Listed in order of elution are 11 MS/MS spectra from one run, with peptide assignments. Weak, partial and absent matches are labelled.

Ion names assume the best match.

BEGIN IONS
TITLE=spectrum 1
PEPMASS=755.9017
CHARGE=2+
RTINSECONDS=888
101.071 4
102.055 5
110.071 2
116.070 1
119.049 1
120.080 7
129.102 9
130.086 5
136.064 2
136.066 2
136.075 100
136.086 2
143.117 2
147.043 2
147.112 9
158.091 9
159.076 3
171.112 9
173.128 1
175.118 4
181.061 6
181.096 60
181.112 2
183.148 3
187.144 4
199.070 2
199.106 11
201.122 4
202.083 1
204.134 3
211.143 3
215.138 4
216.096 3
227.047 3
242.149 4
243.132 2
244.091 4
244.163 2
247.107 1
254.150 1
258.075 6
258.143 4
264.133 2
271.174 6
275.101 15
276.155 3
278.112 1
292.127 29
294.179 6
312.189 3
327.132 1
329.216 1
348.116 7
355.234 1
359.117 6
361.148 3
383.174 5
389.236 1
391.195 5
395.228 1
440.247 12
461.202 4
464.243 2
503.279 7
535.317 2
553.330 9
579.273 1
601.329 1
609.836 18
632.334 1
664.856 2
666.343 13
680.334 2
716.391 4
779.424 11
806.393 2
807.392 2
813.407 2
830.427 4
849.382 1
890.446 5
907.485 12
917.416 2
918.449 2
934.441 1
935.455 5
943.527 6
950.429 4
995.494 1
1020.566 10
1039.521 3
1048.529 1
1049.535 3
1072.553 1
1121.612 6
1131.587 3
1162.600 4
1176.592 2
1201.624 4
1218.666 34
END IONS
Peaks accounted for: 147.112 is y1 +K, 276.155 is y2 +E, 389.236 is y3 +I, 503.279 is y4 +N, 666.343 is y5 +Y, 779.424 is y6 +I, 907.485 is y7 +Q, 1020.566 is y8 +I, 1121.612 is y9 +T, 1218.666 is y10 +P, 609.836 is y10(2+), 292.127 is b2 +YQ, 129.102 is y1-18, 130.086 is y1-17, 258.143 is y2-18, 601.329 is y10-17(2+), 664.856 is y11-18(2+), 275.101 is b2-17, 264.133 is a2, 171.112 is int. PT-28, 181.096 is int. PT-18, 187.144 is int. TI-28, 199.106 is int. PT, 215.138 is int. TI, 242.149 is int. IQ, 243.132 is int. IE, 278.112 is int. YN, 294.179 is int. PTI-18, 312.189 is int. PTI, 355.234 is int. IQI, 391.195 is int. IYN, 440.247 is int. QPTI, 553.330 is int. PTIQI, 716.391 is int. PTIQIY, 101.071 is Q immonium, 102.055 is E immonium, 136.075 is Y immonium
Likeliest peptide: YQPTIQIYNIEK isolated at M+1
Match probability: 0.99
Alternatives: none close
Monoisotopic mass: 1508.7875 Da | Neutral mass: 1509.789 Da (M+1 peak)

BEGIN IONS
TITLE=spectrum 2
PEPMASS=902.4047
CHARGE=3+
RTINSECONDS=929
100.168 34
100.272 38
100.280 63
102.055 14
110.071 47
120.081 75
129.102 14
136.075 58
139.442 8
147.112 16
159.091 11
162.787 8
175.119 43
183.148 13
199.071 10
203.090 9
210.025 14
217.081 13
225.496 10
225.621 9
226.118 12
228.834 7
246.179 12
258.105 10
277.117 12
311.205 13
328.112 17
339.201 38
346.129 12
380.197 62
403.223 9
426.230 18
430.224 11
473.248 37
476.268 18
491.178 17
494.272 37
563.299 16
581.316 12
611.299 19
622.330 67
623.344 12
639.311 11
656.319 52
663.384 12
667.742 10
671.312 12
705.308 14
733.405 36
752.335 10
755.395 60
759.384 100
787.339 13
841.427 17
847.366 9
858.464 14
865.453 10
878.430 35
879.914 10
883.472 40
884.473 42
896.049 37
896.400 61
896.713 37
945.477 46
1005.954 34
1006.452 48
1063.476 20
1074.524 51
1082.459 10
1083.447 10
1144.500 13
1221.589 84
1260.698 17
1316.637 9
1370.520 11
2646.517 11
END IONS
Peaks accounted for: 175.119 is y1 +R, 494.272 is y4 +TAF, 622.330 is y5 +Q, 759.384 is y6 +H, 380.197 is y6(2+), 858.464 is y7 +V, 945.477 is y8 +S, 473.248 is y8(2+), 1074.524 is y9 +E, 1221.589 is y10 +F, 611.299 is y10(2+), 879.914 is y15(2+), 1005.954 is y17(2+) +HD, 1144.500 is y19(2+) +YN, 217.081 is b2 +ES, 346.129 is b3 +E, 1370.520 is b12, 476.268 is y4-18, 841.427 is y7-17, 199.071 is b2-18, 328.112 is b3-18, 102.055 is a1, 896.049 is prec-18(3+), 896.400 is prec-17(3+), 277.117 is int. FE, 110.071 is H immonium, 120.081 is F immonium, 136.075 is Y immonium, 1006.452 is y17(2+) M+1
Likeliest peptide: ESEAYNHDSYSSIFESVHQTAFR isolated at M+1
Match probability: 0.98
Alternatives: none close
Monoisotopic mass: 2703.1837 Da | Neutral mass: 2704.192 Da (M+1 peak)

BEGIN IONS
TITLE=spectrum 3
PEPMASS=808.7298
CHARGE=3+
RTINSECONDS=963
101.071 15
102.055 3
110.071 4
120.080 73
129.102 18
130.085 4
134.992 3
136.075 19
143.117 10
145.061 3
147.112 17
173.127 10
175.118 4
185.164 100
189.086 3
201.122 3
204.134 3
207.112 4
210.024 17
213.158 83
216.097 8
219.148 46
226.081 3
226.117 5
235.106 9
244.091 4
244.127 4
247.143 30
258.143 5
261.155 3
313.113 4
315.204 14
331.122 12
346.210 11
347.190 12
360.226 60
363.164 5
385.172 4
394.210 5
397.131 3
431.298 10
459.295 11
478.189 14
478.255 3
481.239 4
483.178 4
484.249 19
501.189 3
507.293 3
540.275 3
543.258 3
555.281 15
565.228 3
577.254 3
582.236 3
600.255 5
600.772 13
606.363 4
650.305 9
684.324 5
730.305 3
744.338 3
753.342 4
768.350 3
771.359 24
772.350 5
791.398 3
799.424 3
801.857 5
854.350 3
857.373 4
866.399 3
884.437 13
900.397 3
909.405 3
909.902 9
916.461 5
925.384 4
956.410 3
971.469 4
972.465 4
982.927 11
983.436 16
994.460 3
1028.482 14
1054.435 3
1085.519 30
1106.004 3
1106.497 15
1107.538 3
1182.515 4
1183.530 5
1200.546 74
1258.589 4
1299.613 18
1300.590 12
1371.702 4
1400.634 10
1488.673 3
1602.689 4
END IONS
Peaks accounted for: 147.112 is y1 +K, 347.190 is y3 +AE, 484.249 is y4 +H, 555.281 is y5 +A, 684.324 is y6 +E, 771.359 is y7 +S, 884.437 is y8 +L, 971.469 is y9 +S, 1028.482 is y10 +G, 1085.519 is y11 +G, 543.258 is y11(2+), 1200.546 is y12 +N(+0.98), 600.772 is y12(2+), 1299.613 is y13 +V, 650.305 is y13(2+), 1400.634 is y14 +T, 744.338 is y15(2+) +S, 1602.689 is y16 +D, 801.857 is y16(2+), 909.405 is y18(2+) +SQ, 982.927 is y19(2+) +F, 1106.004 is y21(2+) +FV, 213.158 is b2 +LV, 360.226 is b3 +F, 459.295 is b4 +V, 606.363 is b5 +F, 129.102 is y1-18, 130.085 is y1-17, 258.143 is y2-18, 753.342 is y7-18, 1182.515 is y12-18, 1183.530 is y12-17, 857.373 is y17-17(2+), 900.397 is y18-18(2+), 1107.538 is b10-17, 185.164 is a2, 431.298 is a4, 145.061 is int. GS, 173.127 is int. TV-28, 189.086 is int. ST, 201.122 is int. TV, 207.112 is int. FS-28, 216.097 is int. SQ, 219.148 is int. VF-28, 235.106 is int. FS, 244.091 is int. QD, 247.143 is int. VF, 313.113 is int. SQD-18, 331.122 is int. SQD, 346.210 is int. VFV, 363.164 is int. FSQ, 394.210 is int. FVF, 478.189 is int. FSQD, 481.239 is int. FVFS, 101.071 is Q immonium, 102.055 is E immonium, 110.071 is H immonium, 120.080 is F immonium, 909.902 is y18(2+) M+1, 972.465 is y9 M+1, 983.436 is y19(2+) M+1, 1106.497 is y21(2+) M+1
Likeliest peptide: LVFVFSQDSTVN(+0.98)GGSLSEAHAEK isolated at M+1
Match probability: 0.90
Alternatives: none close
Monoisotopic mass: 2422.1652 Da | Neutral mass: 2423.168 Da (M+1 peak)

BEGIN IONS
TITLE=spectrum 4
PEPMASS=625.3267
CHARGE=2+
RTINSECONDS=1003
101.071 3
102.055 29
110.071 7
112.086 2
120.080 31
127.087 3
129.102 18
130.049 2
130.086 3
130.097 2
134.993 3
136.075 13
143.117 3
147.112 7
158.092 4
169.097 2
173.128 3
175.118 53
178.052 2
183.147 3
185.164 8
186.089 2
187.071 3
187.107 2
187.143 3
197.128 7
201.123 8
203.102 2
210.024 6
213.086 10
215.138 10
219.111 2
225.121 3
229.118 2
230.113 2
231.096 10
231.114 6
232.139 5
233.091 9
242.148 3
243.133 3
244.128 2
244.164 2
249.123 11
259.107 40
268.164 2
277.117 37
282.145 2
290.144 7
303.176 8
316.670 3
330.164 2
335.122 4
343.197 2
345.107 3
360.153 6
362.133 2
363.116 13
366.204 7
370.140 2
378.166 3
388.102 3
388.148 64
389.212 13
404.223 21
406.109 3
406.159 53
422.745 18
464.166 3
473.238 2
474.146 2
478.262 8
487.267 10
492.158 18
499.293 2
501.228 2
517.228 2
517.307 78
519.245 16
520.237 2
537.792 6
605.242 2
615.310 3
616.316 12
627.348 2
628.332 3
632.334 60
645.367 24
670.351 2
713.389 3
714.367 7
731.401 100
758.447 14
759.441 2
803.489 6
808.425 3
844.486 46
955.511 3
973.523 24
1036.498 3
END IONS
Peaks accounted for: 175.118 is y1 +R, 290.144 is y2 +D, 389.212 is y3 +V, 517.307 is y4 +K, 632.334 is y5 +D, 316.670 is y5(2+), 731.401 is y6 +V, 366.204 is y6(2+), 844.486 is y7 +I, 422.745 is y7(2+), 973.523 is y8 +E, 487.267 is y8(2+), 537.792 is y9(2+) +T, 277.117 is b2 +(+27.99)-FT, 406.159 is b3 +E, 519.245 is b4 +I, 158.092 is y1-17, 499.293 is y4-18, 615.310 is y5-17, 713.389 is y6-18, 955.511 is y8-18, 478.262 is y8-18(2+), 259.107 is b2-18, 388.148 is b3-18, 501.228 is b4-18, 249.123 is a2, 378.166 is a3, 616.316 is prec-18(2+), 203.102 is int. TE-28, 213.086 is int. TE-18, 215.138 is int. EI-28, 225.121 is int. EI-18, 231.096 is int. TE, 243.133 is int. EI, 244.128 is int. DK, 343.197 is int. VDK, 102.055 is E immonium, 112.086 is R-17 immonium, 120.080 is F immonium
Likeliest peptide: (+27.99)-FTEIVDKVDR
Match probability: 0.90
Alternatives: none close
Monoisotopic mass: 1248.6350 Da | Neutral mass: 1248.639 Da

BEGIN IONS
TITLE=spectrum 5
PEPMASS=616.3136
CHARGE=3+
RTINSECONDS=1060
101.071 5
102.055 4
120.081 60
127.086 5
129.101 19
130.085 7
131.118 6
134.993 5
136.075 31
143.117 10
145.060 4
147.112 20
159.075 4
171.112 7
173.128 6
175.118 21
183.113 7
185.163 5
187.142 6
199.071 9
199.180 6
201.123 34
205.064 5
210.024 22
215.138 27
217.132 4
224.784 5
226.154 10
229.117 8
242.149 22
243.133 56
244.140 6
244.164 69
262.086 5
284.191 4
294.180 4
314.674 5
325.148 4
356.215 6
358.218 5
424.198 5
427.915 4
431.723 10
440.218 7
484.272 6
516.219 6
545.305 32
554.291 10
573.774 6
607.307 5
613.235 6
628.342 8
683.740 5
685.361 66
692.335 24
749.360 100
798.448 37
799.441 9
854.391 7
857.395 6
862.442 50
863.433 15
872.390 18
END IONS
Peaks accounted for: 147.112 is y1 +K, 244.164 is y2 +P, 545.305 is y5 +GPF, 692.335 is y6 +M(+15.99), 749.360 is y7 +G, 862.442 is y8 +L, 431.723 is y8(2+), 243.133 is b2 +IE, 356.215 is b3 +L, 484.272 is b4 +Q, 872.390 is b8, 129.101 is y1-18, 130.085 is y1-17, 226.154 is y2-18, 628.342 is y6-64, 685.361 is y7-64, 798.448 is y8-64, 854.391 is b8-18, 215.138 is a2, 143.117 is int. GL-28, 171.112 is int. GL, 205.064 is int. GM(+15.99), 242.149 is int. LQ, 262.086 is int. GM(+15.99)G, 101.071 is Q immonium, 102.055 is E immonium, 120.081 is F immonium
Likeliest peptide: IELQSEN(+0.98)GLLGM(+15.99)GPFPK
Match probability: 0.90
Alternatives: none close
Monoisotopic mass: 1845.9183 Da | Neutral mass: 1845.919 Da

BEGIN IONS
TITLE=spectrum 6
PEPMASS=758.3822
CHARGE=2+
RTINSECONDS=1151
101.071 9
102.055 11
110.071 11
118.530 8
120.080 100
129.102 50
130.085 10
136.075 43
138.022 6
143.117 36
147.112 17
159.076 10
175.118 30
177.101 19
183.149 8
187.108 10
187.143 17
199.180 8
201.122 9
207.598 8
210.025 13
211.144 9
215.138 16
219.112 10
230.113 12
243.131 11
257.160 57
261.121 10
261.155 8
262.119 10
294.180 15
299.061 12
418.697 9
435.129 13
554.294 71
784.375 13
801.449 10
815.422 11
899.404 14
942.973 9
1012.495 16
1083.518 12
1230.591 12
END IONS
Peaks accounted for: 147.112 is y1 +K, 294.180 is y2 +F, 554.294 is y4 +PY, 784.375 is y6 +TE, 899.404 is y7 +D, 1012.495 is y8 +L, 1083.518 is y9 +A, 1230.591 is y10 +F, 129.102 is y1-18, 130.085 is y1-17, 219.112 is int. FA, 261.121 is int. PY, 102.055 is E immonium, 120.080 is F immonium, 136.075 is Y immonium
Likeliest peptide: GGGIFALDTEPYFK isolated at M+1
Match probability: 0.99
Alternatives: none close
Monoisotopic mass: 1513.7453 Da | Neutral mass: 1514.750 Da (M+1 peak)

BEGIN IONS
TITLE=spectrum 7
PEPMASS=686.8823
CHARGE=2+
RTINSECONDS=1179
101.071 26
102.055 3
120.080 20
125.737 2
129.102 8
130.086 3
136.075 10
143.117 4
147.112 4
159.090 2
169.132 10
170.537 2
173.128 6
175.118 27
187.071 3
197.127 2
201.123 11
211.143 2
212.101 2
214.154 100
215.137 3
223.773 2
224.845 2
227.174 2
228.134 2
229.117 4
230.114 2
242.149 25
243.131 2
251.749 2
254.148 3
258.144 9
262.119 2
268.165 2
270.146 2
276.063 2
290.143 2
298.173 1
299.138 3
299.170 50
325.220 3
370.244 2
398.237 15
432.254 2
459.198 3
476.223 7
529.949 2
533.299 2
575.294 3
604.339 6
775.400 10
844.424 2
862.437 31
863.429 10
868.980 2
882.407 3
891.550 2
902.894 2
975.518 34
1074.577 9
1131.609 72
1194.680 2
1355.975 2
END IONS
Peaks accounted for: 175.118 is y1 +R, 290.143 is y2 +D, 476.223 is y3 +W, 575.294 is y4 +V, 775.400 is y6 +SL, 862.437 is y7 +S, 975.518 is y8 +L, 1074.577 is y9 +V, 1131.609 is y10 +G, 242.149 is b2 +(+57.02)-AI, 299.170 is b3 +G, 398.237 is b4 +V, 459.198 is y3-17, 844.424 is y7-18, 101.071 is a1, 214.154 is a2, 370.244 is a4, 173.128 is int. LS-28, 201.123 is int. LS, 159.090 is W immonium
Likeliest peptide: (+57.02)-AIGVLSSLVWDR
Match probability: 0.70
Alternatives: none close
Neutral mass: 1371.750 Da

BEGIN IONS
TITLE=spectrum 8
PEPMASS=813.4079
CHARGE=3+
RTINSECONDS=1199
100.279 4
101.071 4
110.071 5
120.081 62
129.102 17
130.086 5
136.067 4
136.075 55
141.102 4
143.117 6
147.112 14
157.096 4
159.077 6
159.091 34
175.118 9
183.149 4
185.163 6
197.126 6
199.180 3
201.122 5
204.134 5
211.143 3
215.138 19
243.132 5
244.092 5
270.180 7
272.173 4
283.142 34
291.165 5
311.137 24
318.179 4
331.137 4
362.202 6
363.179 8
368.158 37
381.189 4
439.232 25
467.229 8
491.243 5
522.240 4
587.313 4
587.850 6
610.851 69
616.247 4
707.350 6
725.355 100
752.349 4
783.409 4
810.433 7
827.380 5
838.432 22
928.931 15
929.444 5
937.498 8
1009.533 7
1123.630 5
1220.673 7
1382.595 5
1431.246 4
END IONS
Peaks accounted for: 147.112 is y1 +K, 204.134 is y2 +G, 291.165 is y3 +S, 362.202 is y4 +A, 491.243 is y5 +E, 725.355 is y7 +PH, 363.179 is y7(2+), 838.432 is y8 +I, 937.498 is y9 +V, 707.350 is y15(2+), 928.931 is y19(2+), 311.137 is b2 +YF, 368.158 is b3 +G, 467.229 is b4 +V, 129.102 is y1-18, 130.086 is y1-17, 827.380 is y18-17(2+), 283.142 is a2, 439.232 is a4, 157.096 is int. GV, 159.077 is int. AS, 183.149 is int. IP-28, 211.143 is int. IP, 270.180 is int. GVI, 318.179 is int. FAV, 110.071 is H immonium, 120.081 is F immonium, 136.075 is Y immonium, 159.091 is W immonium
Likeliest peptide: YFGVIWDAAGGGSFAVIPHEASGK isolated at M+2
Match probability: 0.99
Alternatives: none close
Monoisotopic mass: 2435.1910 Da | Neutral mass: 2437.202 Da (M+2 peak)

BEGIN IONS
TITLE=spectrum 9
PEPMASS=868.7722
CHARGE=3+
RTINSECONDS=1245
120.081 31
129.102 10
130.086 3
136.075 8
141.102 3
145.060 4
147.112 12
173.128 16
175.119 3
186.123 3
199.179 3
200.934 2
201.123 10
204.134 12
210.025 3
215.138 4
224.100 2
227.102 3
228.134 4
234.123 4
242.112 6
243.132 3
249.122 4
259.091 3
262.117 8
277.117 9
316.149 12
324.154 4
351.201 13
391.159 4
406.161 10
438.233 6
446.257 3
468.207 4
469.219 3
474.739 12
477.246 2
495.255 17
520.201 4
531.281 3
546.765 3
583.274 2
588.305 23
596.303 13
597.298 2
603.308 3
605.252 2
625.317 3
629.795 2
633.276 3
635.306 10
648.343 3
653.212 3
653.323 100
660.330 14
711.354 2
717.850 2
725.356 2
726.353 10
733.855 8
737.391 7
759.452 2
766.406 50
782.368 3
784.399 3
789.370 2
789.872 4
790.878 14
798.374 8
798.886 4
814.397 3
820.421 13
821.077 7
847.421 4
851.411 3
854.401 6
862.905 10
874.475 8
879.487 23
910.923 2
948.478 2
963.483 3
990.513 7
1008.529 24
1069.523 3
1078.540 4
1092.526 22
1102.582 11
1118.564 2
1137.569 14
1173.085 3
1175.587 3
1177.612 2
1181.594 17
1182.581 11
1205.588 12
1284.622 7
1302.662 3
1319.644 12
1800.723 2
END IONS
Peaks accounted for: 147.112 is y1 +K, 204.134 is y2 +G, 351.201 is y3 +F, 438.233 is y4 +S, 495.255 is y5 +G, 596.303 is y6 +T, 653.323 is y7 +G, 766.406 is y8 +I, 879.487 is y9 +L, 1008.529 is y10 +E, 1137.569 is y11 +E, 1181.594 is y21(2+), 820.421 is y22(3+) +P, 145.060 is b2 +SG, 242.112 is b3 +P, 468.207 is b5 +PE, 737.391 is b7 +IR, 963.483 is b9 +PE, 1092.526 is b10 +E, 546.765 is b10(2+), 603.308 is b11(2+) +I, 1319.644 is b12 +N, 660.330 is b12(2+), 862.905 is b15(2+) +FEE, 129.102 is y1-18, 130.086 is y1-17, 186.123 is y2-18, 477.246 is y5-18, 635.306 is y7-18, 990.513 is y10-18, 1173.085 is y21-17(2+), 224.100 is b3-18, 725.356 is b13-17(2+), 789.370 is b14-18(2+), 789.872 is b14-17(2+), 215.138 is int. EI-28, 227.102 is int. PE, 228.134 is int. IN, 234.123 is int. NF-28, 243.132 is int. EI, 249.122 is int. FE-28, 259.091 is int. EE, 262.117 is int. NF, 277.117 is int. FE, 324.154 is int. PPE, 391.159 is int. NFE, 406.161 is int. FEE, 520.201 is int. NFEE, 120.081 is F immonium
Likeliest peptide: SGPPEIRPEEINFEELIGTGSFGK isolated at M+1
Match probability: 0.99
Alternatives: none close
Monoisotopic mass: 2602.2915 Da | Neutral mass: 2603.295 Da (M+1 peak)

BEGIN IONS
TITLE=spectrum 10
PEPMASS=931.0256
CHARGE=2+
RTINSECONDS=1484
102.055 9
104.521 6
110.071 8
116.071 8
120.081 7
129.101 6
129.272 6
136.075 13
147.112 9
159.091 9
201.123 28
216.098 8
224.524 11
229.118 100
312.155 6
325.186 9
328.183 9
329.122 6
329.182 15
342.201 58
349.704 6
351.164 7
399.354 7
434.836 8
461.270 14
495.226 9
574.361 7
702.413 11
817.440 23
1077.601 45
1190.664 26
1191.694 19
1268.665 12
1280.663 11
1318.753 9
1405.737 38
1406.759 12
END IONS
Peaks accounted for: 147.112 is y1 +K, 461.270 is y4 +NSL, 574.361 is y5 +L, 702.413 is y6 +Q, 817.440 is y7 +D, 1077.601 is y9 +FL, 1190.664 is y10 +L, 229.118 is b2 +VE, 342.201 is b3 +I, 129.101 is y1-18, 201.123 is a2, 216.098 is int. SQ, 329.182 is int. LSQ, 102.055 is E immonium, 120.081 is F immonium
Likeliest peptide: VEILSQLFLDQLNSLK isolated at M+1
Match probability: 0.85
Alternatives: VEILSQ(+0.98)LFLDQLNSLK, probability 0.15
Deamidation and a 13C precursor both add about 1 Da.
Monoisotopic mass: 1859.0404 Da | Neutral mass: 1860.037 Da (M+1 peak)

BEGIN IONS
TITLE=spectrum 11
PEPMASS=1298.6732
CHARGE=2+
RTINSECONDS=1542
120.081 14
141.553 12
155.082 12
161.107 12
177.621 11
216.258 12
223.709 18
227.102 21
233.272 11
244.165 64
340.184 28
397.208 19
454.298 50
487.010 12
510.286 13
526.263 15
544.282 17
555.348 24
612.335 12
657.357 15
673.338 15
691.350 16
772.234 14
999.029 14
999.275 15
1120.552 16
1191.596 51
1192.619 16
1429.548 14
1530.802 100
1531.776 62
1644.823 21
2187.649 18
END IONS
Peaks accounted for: 244.165 is y2 +PK, 454.298 is y4 +PL, 555.348 is y5 +T, 1530.802 is y14, 1644.823 is y15 +N, 544.282 is b5, 657.357 is b6 +L, 526.263 is b5-18, 155.082 is int. GP, 227.102 is int. PE, 340.184 is int. PEL, 397.208 is int. LGPE, 120.081 is F immonium
Likeliest peptide: FLGPELFFNPEIASSDYLTPLPK isolated at M+1
Match probability: 0.90
Alternatives: none close
Monoisotopic mass: 2594.3308 Da | Neutral mass: 2595.332 Da (M+1 peak)

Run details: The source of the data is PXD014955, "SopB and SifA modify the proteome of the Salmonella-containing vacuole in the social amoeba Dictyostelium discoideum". Species in the dataset: Dictyostelium discoideum and Salmonella enterica subsp. enterica serovar Typhimurium str. 14028S. enzyme=trypsin. Spectra from Q Exactive, fragmentation method HCD.